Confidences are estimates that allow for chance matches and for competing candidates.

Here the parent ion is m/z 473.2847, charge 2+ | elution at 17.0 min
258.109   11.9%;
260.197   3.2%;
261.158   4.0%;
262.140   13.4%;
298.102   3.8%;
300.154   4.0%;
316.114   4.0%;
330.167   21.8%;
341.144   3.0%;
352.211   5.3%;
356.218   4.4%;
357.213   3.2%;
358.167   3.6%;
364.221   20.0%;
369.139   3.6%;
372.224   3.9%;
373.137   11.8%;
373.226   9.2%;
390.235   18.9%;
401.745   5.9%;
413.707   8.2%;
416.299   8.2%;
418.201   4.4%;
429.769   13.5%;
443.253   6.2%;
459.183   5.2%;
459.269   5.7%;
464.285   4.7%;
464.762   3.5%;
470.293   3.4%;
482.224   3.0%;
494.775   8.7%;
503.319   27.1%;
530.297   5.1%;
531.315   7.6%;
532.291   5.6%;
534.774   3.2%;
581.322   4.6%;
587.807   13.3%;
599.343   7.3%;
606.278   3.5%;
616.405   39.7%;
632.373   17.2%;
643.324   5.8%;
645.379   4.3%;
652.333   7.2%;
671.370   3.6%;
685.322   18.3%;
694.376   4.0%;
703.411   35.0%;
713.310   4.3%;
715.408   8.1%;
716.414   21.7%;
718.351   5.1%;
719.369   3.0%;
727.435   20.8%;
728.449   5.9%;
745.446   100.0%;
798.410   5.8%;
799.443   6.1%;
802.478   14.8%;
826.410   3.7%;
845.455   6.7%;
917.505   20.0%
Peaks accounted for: 262.140 -> y2, 390.235 -> y3, 503.319 -> y4, 616.405 -> y5, 745.446 -> y6, 373.226 -> y6²⁺, 429.769 -> y7²⁺, 330.167 -> b3, 443.253 -> b4, 372.224 -> y3-H2O, 727.435 -> y6-H2O, 364.221 -> y6-H2O²⁺, 464.285 -> p-H2O²⁺, 356.218 -> internal LEL, 357.213 -> internal LKD
Putative peptide: SLELLKDK
Match probability: 0.99
Competing matches: nothing close
Molecular formula: C42H76N10O14; Calculated monoisotopic mass: 944.5542 Da; Error: +0.6 ppm; Matched intensity: 46%; Bonds covered: 6 of 7; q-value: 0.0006; Neutral mass: 944.555 Da
Probably co-isolated: LEDAADVATDKLR/3 at m/z 472.92, with 416.299 -> y3, 632.373 -> y5, 703.411 -> y6, 802.478 -> y7, 917.505 -> y8

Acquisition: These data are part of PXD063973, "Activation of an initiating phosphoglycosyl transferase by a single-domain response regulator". Biological source: Myxococcus xanthus DK 1622. The sample: strain: DK1622 background; material: cells. Digestion: trypsin. Instrument used: Orbitrap Exploris 480. Fragmentation used: HCD.